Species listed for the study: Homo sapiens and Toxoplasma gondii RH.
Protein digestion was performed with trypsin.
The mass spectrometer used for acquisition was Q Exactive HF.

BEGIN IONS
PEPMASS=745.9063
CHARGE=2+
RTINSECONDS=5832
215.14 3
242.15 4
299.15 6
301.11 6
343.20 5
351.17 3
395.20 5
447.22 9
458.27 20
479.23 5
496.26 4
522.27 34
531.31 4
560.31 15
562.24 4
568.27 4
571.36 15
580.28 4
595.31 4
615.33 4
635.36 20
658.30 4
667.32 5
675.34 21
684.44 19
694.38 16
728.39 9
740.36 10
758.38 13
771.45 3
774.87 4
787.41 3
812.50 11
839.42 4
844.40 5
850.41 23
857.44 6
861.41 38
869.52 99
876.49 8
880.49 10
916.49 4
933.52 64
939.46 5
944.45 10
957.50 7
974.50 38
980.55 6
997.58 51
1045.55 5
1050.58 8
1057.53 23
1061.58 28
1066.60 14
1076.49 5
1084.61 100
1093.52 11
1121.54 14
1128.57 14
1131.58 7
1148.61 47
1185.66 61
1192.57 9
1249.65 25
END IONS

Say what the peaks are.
{"y4": 522.27, "y5 +I": 635.36, "y7 +QL": 876.49, "y8 +G": 933.52, "y9 +Q": 1061.58, "y10 +S": 1148.61, "y11 +T": 1249.65, "b3 +GAL": 242.15, "b4 +T": 343.20, "y4-CH4SO": 458.27, "y5-CH4SO": 571.36, "y6-CH4SO": 684.44, "y7-CH4SO": 812.50, "y8-CH4SO": 869.52, "y8-NH3": 916.49, "y9-CH4SO": 997.58, "y10-CH4SO": 1084.61, "y10-NH3": 1131.58, "y11-CH4SO": 1185.66, "b9-NH3": 839.42}

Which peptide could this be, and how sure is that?
GALTSQGQLISLM(+15.99)R
Probability correct: 99%
Probable second peptide in the scan: DGQAM(+15.99)LWDLNEGK, 2+, precursor 746.84. Ions: b3 301.11, y4 447.22, y5 560.31, y6 675.34, y7 861.41, y8 974.50, y10 1192.57